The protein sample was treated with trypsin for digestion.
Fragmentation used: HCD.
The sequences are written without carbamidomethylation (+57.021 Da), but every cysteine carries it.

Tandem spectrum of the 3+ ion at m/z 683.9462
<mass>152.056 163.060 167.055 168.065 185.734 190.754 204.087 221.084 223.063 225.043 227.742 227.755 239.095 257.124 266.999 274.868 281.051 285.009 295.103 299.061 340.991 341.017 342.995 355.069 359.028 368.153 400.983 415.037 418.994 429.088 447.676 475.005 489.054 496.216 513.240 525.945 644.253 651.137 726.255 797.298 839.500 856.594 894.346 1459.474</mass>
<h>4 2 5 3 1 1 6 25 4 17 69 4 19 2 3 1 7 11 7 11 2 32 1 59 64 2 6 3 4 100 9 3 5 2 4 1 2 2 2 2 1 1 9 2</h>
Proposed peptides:
* QQAGQPSSEGGEPAGDCCSK 90%
Formula: C78H124N26O35S2
Theoretical neutral mass: 2048.8164 Da
Mass error: +0.2 ppm
Explained intensity: 6%
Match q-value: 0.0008
What each peak is: {"y8^2": 447.68, "y8": 894.35, "b5": 513.24, "y6": 726.26, "b5-NH3": 496.22, "y7": 797.30, "b4-NH3": 368.15, "b2": 257.12}